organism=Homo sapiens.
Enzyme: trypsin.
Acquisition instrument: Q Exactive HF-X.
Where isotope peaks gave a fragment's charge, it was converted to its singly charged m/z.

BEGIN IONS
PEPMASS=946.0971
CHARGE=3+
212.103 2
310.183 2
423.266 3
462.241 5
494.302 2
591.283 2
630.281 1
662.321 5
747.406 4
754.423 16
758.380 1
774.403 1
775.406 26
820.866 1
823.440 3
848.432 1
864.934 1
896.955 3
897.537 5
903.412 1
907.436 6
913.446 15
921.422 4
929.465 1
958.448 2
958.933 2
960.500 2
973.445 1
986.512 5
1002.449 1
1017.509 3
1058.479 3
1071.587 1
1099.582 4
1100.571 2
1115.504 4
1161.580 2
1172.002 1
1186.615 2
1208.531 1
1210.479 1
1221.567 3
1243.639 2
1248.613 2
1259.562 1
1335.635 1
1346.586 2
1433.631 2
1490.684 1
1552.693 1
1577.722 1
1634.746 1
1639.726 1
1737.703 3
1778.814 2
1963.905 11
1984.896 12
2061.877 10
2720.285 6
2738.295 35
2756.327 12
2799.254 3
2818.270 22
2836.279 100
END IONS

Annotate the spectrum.
2836.279 precursor, 775.406 b(7), 754.423 y(6), 913.446 precursor-H3PO4^3, 1984.896 b(21)-H3PO4, 1963.905 y(20)-H3PO4, 2061.877 y(20), 662.321 b(6), 462.241 b(4), 986.512 b(10), 1115.504 y(9), 921.422 y(7), 747.406 a(7), 1099.582 b(11), 823.440 y(7)-H3PO4, 423.266 y(3), 1737.703 y(16), 1017.509 y(9)-H3PO4, 1058.479 y(8), 1248.613 y(12)-H3PO4, 1433.631 y(13), 494.302 y(4), 591.283 b(5), 310.183 y(2), 1186.615 b(12), 958.448 b(20)^2, 212.103 internal PGG, 960.500 y(8)-H3PO4, 1243.639 b(13), 1346.586 y(12), 1778.814 b(19), 1161.580 y(11)-H3PO4, 630.281 y(11)^2, 929.465 b(9), 1577.722 b(16), 758.380 b(7)-NH3, 1259.562 y(11), 1634.746 b(17), 903.412 y(7)-H2O, 1490.684 b(15), 1639.726 y(16)-H3PO4, 1172.002 b(23)^2, 1335.635 y(13)-H3PO4, 1552.693 y(15)-H3PO4, 1071.587 a(11)

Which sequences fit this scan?
- R(+6.02)SPDEALPGGLSGC(+57.02)SSGSGHS(+79.97)PYALER(+6.02) 99%

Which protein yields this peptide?
Protein PRRC2B (PRRC2B, Q5JSZ5), residues 1469 to 1495.

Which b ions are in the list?
b4, b5, b6, b7, b9, b10, b11, b12, b13, b15, b16, b17, b19, b20 and b23.

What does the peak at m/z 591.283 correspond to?
Peak at m/z 591.283, assigned b(5): the first 5 residues (RSPDE), charge 1+.

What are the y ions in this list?
y2, y3, y4, y6, y7, y8, y9, y11, y12, y13, y16 and y20.